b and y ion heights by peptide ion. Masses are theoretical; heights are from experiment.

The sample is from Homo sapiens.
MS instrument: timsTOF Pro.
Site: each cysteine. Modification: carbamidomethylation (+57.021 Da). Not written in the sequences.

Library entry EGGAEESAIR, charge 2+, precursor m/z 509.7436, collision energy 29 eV
288.203	54	y2
315.130	34	b4
359.240	45	y3
444.173	28	b5
446.272	87	y4
575.315	77	y5
704.357	100	y6
775.394	42	y7
832.416	29	y8
889.437	52	y9

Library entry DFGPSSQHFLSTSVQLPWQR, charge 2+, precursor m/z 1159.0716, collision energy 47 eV
586.310	100	y4
591.241	62	b6
827.452	50	y6
856.358	26	b8
1003.427	31	b9
1314.716	80	y11

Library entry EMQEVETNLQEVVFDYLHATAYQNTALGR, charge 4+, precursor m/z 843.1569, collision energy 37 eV
416.262	64	y4
517.309	79	y5
518.192	98	b4
617.260	72	b5
746.303	62	b6
759.411	24	y7
789.905	89	y14++
847.418	39	y15++
920.952	75	y16++
922.474	77	y8
961.393	49	b8
970.487	54	y17++
1020.021	45	y18++
1074.477	41	b9
1084.542	54	y19++
1148.572	23	y20++
1165.596	70	y11
1302.655	100	y12
1331.578	36	b11